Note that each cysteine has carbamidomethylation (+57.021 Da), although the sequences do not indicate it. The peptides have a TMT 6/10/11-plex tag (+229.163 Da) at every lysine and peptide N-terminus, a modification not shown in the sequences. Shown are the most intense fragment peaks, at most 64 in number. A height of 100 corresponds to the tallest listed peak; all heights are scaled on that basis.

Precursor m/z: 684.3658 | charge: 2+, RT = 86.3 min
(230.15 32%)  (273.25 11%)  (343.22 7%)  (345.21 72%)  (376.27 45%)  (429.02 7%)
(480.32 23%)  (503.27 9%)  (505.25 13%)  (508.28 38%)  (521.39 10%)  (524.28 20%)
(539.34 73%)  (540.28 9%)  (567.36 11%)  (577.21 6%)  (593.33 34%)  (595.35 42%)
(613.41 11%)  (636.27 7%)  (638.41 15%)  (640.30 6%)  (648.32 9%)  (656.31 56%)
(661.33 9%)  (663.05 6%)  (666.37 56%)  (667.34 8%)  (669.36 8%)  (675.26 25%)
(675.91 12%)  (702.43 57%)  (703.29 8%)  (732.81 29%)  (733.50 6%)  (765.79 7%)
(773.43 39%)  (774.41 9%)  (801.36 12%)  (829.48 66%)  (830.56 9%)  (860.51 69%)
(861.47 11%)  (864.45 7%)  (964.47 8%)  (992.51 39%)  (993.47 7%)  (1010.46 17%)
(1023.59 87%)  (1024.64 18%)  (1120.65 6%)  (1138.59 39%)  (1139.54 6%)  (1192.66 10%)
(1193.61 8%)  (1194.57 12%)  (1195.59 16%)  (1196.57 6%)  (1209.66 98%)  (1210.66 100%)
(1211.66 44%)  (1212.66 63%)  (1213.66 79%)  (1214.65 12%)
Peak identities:
y1 376.27
y2 539.34
y3 702.43
y4 773.43
y5 860.51
y6 1023.59
b1 345.21
b2 508.28
b3 595.35
b4 666.37
b5 829.48
b6 992.51
y2-H2O 521.39
y6-H2O++ 503.27
b3-H2O 577.21
b4-H2O 648.32
a2 480.32
a3 567.36
a4 638.41
a6 964.47
prec-H2O++ 675.26
y2 13C 540.28
b4 13C 667.34
y3 13C 703.29
y4 13C 774.41
b5 13C 830.56
y5 13C 861.47
b6 13C 993.47
y6 13C 1024.64
ID: DYSAYYK
ID confidence: 99%
Also possible: none
PTMs: only the fixed ones | Monoisotopic mass: 1366.7175 Da | Mass error: -0.3 ppm | Explained intensity: 52% | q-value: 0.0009 | From protein: Keratin, type I cytoskeletal 13 (Krt13, P08730) | Position in protein: 143-149 | Organism: Mus musculus

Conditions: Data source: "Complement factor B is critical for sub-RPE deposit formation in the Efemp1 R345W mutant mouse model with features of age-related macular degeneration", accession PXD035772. The sample was prepared from Mus musculus. Digestion of the proteins employed trypsin. Mass spectrometer: Orbitrap Fusion Lumos. Fragmentation method: CID. Fragment masses are of low resolution, good to about 0.5 m/z.